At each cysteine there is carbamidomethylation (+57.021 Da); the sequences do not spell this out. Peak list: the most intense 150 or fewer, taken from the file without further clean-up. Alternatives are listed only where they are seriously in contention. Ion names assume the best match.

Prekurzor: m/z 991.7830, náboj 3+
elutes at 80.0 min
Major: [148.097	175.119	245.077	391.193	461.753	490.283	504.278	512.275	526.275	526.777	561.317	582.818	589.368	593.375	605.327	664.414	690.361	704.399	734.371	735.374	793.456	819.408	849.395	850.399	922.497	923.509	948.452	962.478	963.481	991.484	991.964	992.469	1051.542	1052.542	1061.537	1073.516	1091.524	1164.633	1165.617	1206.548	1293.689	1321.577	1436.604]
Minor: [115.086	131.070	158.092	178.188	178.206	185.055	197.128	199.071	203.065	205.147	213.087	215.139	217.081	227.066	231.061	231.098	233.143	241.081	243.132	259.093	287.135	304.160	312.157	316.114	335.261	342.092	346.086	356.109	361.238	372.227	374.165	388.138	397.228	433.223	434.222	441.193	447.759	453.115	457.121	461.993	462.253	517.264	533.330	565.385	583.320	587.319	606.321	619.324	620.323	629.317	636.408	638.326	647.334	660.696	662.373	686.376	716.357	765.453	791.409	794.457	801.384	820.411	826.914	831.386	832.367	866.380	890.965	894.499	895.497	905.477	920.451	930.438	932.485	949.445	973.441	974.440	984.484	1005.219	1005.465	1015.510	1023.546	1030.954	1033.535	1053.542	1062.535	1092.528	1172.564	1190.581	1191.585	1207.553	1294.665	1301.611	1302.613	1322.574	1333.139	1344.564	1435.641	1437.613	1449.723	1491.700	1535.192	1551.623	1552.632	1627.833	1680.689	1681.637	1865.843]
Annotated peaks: 175.119 y1; 304.160 y2; 391.193 y3; 504.278 y4; 605.327 y5; 734.371 y6; 849.395 y7; 962.478 y8; 1091.524 y9; 1206.548 y10; 1321.577 y11; 1436.604 y12; 1551.623 y13; 1680.689 y14; 1435.641 y24 2+; 233.143 b2; 433.223 b4; 593.375 b5; 664.414 b6; 793.456 b7; 397.228 b7 2+; 922.497 b8; 461.753 b8 2+; 1051.542 b9; 526.275 b9 2+; 1164.633 b10; 582.818 b10 2+; 647.334 b11 2+; 158.092 y1-NH3; 287.135 y2-NH3; 374.165 y3-NH3; 587.319 y5-H2O; 716.357 y6-H2O; 831.386 y7-H2O; 832.367 y7-NH3; 1073.516 y9-H2O; 905.477 b8-NH3; 1033.535 b9-H2O; 517.264 b9-H2O 2+; 638.326 b11-H2O 2+; 205.147 a2; 894.499 a8; 1023.546 a9; 197.128 TL-H2O internal; 199.071 SE-H2O internal; 203.065 DD-CO internal; 213.087 ET-H2O internal; 215.139 TL internal; 217.081 SE internal; 227.066 ED-H2O internal; 231.061 DD internal; 231.098 ET internal; 241.081 EE-H2O internal; 243.132 EL internal; 245.077 ED internal; 259.093 EE internal; 346.086 DDD internal; 361.238 AEK[+32.0564] internal; 388.138 EEE internal; 490.283 EAEK[+32.0564] internal; 434.222 b4 isotope; 462.253 b8 2+ isotope; 526.777 b9 2+ isotope; 583.320 b10 2+ isotope; 735.374 y6 isotope; 794.457 b7 isotope; 850.399 y7 isotope; 895.497 a8 isotope; 963.481 y8 isotope; 1052.542 b9 isotope; 1053.542 b9 2nd isotope; 1092.528 y9 isotope; 1207.553 y10 isotope; 1322.574 y11 isotope; 1437.613 y12 isotope; 1552.632 y13 isotope
Assignment: [+32.0564]-AEAEK[+32.0564]AEEELEEDDDDELDETLSER
Assignment confidence: 0.90
Runners-up: n/a
Modified residues: a deuterated dimethyl label on the N-terminus and a deuterated dimethyl label on K5; Chemical formula: C120H181[2H]8N29O58; Mass error: +1.3 ppm; Bond coverage: 23 of 24; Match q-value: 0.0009; From protein: Mitochondrial import receptor subunit TOM22 homolog (Tomm22, Q9CPQ3); Protein positions: 23-47

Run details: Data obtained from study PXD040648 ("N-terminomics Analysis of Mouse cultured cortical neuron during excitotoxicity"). The material is from Mus musculus. Sample details: strain: C57BL/6; material: primary cortical neurons (embryonic, 7 days in vitro); medium: neurobasal medium with B27; extract: N-terminal peptide enrichment (TAILS); fraction: fraction 1. Cleaved with trypsin. For these measurements the instrument was LTQ Orbitrap and fragmentation was done by HCD.